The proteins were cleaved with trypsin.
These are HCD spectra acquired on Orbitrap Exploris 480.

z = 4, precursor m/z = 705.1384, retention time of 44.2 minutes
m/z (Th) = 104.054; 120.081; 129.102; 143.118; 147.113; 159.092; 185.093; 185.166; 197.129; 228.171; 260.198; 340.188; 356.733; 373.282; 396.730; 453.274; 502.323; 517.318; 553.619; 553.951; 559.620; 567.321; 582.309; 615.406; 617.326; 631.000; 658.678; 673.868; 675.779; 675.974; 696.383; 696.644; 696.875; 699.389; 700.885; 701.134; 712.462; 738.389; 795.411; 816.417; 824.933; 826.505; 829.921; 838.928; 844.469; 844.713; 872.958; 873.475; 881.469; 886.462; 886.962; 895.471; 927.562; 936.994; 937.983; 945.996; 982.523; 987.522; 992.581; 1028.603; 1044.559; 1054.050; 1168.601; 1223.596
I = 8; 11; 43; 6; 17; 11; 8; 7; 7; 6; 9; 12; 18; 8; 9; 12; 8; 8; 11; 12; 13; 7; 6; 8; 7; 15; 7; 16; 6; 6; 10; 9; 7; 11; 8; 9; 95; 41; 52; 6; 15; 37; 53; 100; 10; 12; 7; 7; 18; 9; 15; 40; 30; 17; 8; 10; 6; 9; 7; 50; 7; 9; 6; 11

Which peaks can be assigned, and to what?
b(16)++ at 838.928 | y(6) at 712.462 | b(16)-H2O++ at 829.921 | b(15)++ at 795.411 | y(9) at 1028.603 | y(1)-H2O at 129.102 | b(14)++ at 738.389 | b(17)++ at 895.471 | y(7) at 826.505 | y(8) at 927.562 | y(6)++ at 356.733 | b(18)-H2O++ at 936.994 | y(1) at 147.113 | b(13)++ at 673.868 | b(18)+++ at 631.000 | b(17)-NH3++ at 886.962 | b(16)+++ at 559.620 | internal-PLE at 340.188 | internal-PLEI at 453.274 | imm(F) at 120.081 | b(8)-H2O at 696.383 | b(18)++ at 945.996 | prec-NH3++++ iso1 at 701.134 | b(17)-H2O++ at 886.462 | y(2) at 260.198 | y(5) at 615.406 | y(3) at 373.282 | y(4) at 502.323 | imm(M) at 104.054 | prec-NH3++++ at 700.885 | b(12)++ at 617.326 | b(2) at 228.171

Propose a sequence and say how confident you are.
KVGLGAGMSFRELENSLTTNPLEILK
Estimated probability: 0.99

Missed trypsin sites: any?
Uncut after K1 and R11; total 2.

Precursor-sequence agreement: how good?
The calculated value is m/z 705.1349, and the resulting error is +4.9 ppm.

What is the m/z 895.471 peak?
Peak m/z 895.471 -> b(17)++: the first 17 residues (KVGLGAGMSFRELENSL), charge 2+.

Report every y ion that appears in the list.
y1, y2, y3, y4, y5, y6, y7, y8 and y9.